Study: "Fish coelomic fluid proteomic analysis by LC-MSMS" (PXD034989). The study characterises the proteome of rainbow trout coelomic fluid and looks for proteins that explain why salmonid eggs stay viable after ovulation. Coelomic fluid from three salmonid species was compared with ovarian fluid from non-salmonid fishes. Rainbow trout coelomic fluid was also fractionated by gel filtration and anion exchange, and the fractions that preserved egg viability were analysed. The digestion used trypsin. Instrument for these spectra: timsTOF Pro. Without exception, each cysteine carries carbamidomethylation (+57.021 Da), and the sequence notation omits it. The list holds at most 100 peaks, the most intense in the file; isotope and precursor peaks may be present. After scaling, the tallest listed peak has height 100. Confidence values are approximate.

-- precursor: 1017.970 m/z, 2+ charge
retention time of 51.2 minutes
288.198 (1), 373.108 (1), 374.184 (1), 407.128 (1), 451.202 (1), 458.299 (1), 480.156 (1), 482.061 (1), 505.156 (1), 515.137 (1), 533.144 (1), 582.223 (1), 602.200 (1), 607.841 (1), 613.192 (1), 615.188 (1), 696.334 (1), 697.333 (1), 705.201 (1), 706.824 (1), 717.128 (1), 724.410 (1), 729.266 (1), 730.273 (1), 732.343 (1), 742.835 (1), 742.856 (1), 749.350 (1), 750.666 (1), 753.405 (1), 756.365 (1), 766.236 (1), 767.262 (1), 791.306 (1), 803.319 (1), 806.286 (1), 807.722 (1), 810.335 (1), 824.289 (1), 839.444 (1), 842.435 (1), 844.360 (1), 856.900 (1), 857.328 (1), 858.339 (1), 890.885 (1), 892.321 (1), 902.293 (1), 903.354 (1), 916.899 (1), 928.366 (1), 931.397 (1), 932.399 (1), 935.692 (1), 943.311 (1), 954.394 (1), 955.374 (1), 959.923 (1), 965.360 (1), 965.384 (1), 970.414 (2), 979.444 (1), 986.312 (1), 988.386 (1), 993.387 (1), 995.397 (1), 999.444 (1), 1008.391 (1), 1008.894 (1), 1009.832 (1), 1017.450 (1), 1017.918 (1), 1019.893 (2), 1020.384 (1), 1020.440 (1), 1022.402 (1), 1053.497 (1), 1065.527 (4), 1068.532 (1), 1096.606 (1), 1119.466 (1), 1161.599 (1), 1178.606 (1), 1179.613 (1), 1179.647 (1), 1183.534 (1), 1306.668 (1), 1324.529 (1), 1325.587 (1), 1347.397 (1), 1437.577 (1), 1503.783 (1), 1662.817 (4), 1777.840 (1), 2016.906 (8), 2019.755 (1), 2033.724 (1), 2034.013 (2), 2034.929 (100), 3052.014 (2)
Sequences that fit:
  CPDCPVQLPEDHEAVLR (confidence 90%)
Chemical formula: C85H135N25O29S2; Order taken from the database: C1-P2, P5-V6, P9-E10, H12-E13, A14-V15, L16-R17
Fragment matches: 288.198 = y2, 458.299 = y4, 515.137 = b4-H2O, 533.144 = b4, 724.410 = y6, 729.266 = b6, 730.273 = b6 13C, 839.444 = y7, 857.328 = b7, 858.339 = b7 13C, 970.414 = b8, 1065.527 = y9, 1161.599 = y10-NH3, 1178.606 = y10, 1306.668 = y11, 1662.817 = y14, 1777.840 = y15, 2034.929 = p